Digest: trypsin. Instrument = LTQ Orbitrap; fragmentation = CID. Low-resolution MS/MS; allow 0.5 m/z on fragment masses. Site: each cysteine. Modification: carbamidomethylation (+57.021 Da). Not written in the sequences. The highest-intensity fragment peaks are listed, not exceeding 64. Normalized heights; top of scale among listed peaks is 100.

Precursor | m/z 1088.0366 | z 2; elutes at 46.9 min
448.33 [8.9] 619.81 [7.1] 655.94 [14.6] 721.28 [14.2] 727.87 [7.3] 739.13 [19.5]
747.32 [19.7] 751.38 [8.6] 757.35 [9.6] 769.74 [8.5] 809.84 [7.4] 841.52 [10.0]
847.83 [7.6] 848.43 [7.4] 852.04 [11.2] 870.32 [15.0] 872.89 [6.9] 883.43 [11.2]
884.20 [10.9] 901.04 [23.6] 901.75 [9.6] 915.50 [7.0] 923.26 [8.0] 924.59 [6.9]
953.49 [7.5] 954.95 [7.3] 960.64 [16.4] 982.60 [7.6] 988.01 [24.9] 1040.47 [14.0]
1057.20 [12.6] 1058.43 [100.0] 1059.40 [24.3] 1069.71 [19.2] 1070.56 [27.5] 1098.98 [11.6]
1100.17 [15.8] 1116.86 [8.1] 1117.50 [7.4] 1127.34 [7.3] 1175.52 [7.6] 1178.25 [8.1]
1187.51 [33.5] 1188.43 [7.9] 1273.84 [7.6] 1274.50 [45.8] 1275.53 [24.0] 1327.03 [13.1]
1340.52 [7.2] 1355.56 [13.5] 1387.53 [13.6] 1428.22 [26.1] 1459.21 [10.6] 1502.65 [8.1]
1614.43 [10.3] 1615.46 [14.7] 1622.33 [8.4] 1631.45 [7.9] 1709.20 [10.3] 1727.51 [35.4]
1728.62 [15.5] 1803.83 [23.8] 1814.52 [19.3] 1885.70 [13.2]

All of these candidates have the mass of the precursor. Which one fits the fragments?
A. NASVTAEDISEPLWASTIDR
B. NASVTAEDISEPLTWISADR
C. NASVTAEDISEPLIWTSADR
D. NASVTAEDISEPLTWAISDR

Answer: B
Matching the b and y ions to the spectrum gives 14 for A, 20 for B, 17 for C and 17 for D.

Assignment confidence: 0.99
Ions assigned: b7-NH3 655.94; y6 747.32; y7 848.43; y15++ 852.04; b9-H2O 883.43; b9 901.04; y9-H2O 1040.47; y9 1058.43; y9 isotope 1059.40; b11-NH3 1100.17; b11 1117.50; y10 1187.51; y10 isotope 1188.43; y11 1274.50; y11 isotope 1275.53; y12 1387.53; y13 1502.65; b15 1614.43; y14 1631.45; b16 1727.51; b16 isotope 1728.62; y16 1803.83; b17 1814.52; b18 1885.70